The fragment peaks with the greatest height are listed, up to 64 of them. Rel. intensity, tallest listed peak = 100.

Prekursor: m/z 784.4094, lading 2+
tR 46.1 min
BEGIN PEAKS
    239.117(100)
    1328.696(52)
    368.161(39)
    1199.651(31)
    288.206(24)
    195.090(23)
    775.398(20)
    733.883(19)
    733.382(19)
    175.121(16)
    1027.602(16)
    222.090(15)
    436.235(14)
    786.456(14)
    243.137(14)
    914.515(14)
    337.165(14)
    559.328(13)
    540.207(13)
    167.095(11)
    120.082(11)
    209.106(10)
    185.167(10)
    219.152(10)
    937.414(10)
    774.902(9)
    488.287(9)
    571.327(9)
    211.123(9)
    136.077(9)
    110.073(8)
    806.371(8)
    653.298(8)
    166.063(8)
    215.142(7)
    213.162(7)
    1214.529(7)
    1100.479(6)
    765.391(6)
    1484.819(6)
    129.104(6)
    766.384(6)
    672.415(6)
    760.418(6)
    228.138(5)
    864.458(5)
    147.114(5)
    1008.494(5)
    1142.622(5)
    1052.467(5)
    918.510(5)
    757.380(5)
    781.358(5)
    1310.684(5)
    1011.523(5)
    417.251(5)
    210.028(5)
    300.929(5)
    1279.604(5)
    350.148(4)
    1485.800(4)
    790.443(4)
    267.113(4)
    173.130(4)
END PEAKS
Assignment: THEGDLQNLAAEIR via the M+1 peak
How sure: 0.90
Alternatives: none close
PTMs: none; Elemental formula: C65H107N21O24; Monoisotopic mass: 1565.7798 Da; Matched intensity: 63%; Backbone bonds with an ion: 13 of 13; Order taken from the database: none
Fragment assignments:
ion	m/z
b2	239.12
y12	1328.70
b3	368.16
y11	1199.65
y2	288.21
parent-NH3^2	775.40
y13^2 iso1	733.88
y13^2	733.38
y1	175.12
y9	1027.60
y7	786.46
y8	914.52
y5	559.33
b5	540.21
parent-H2O^2	774.90
y4	488.29
a2	211.12
immonium H	110.07
b6	653.30
y6	672.42
NL internal	228.14
b9	1008.49
y10	1142.62
b7	781.36
y12-H2O	1310.68
y3	417.25
b12	1279.60
b3-H2O	350.15
HE internal	267.11
Another precursor seems to contribute: IEINYMSNDDLSR, 2+, precursor 785.37. Ions: b2 243.14, y7 806.37, y8 937.41, y9 1100.48, y10 1214.53

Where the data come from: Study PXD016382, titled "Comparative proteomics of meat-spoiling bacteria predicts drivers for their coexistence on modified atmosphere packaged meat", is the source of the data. Sample conditions: material: bacterial cells; medium: meat simulation medium; time: exponential growth phase. The sample was digested using trypsin. Instrument: Q Exactive HF-X, HCD.